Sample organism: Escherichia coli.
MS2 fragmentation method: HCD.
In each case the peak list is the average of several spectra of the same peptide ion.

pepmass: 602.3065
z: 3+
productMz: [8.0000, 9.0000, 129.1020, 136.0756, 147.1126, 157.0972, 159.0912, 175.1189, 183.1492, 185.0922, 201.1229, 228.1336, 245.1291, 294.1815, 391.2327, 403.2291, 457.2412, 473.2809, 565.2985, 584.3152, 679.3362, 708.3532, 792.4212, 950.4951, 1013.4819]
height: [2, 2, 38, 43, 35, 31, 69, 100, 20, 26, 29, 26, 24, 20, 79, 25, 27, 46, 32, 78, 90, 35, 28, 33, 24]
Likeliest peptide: SPIC[+57.0215]HLFSAINSSPFK [0.99]
Chemical formula: C82H125N21O23S
Source protein: Cell death peptidase (lit, P11072)
Species: Escherichia coli
Peak assignments: 129.10 y1-H2O+, 147.11 y1+, 157.10 a2+, 185.09 b2+, 228.13 internal IN, 245.13 internal PF, 294.18 y2+, 391.23 y3+, 565.30 y5+, 679.34 y6+, 708.35 b6+, 792.42 y7+, 950.50 y9+, 1013.48 b9+